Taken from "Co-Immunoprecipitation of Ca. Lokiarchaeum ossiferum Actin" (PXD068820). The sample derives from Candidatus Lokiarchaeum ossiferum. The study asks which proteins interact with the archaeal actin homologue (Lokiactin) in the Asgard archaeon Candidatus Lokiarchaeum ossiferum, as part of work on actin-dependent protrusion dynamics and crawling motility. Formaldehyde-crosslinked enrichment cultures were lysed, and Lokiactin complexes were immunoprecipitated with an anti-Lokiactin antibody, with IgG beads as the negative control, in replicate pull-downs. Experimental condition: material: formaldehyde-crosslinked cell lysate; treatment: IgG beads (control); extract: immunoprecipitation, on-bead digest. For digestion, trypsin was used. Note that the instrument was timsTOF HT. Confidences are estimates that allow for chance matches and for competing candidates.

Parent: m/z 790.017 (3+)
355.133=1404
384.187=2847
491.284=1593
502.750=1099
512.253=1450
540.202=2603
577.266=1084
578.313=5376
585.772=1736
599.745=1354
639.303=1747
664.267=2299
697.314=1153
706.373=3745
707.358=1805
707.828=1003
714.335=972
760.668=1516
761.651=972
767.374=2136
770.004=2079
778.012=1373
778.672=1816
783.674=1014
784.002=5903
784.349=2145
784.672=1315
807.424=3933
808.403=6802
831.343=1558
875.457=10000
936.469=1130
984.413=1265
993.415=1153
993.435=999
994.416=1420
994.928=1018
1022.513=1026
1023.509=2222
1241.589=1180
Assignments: 491.284 y5 | 578.313 y6 | 707.358 y7 | 808.403 y8 | 936.469 y9 | 1023.509 y10 | 512.253 y10²⁺ | 585.772 y11²⁺ | 384.187 b4 | 639.303 b7 | 767.374 b9 | 577.266 y11-NH3²⁺ | 984.413 y21-NH3²⁺ | 784.002 precursor-H2O³⁺ | 784.349 precursor-NH3³⁺
Proposed peptide: APNTPASGAN(deam)GDGSM(ox)SQTQ(deam)SGSTVK
Probability correct: 30%
Close rivals: APNTPASGAN(deam)GDGSM(ox)SQTQSGSTVK at M+1, 25%; APNTPASGAN(deam)GDGSM(ox)SQ(deam)TQSGSTVK, 15%; APNTPASGANGDGSM(ox)SQTQ(deam)SGSTVK at M+1, 15%
Measured neutral mass: 2367.029 Da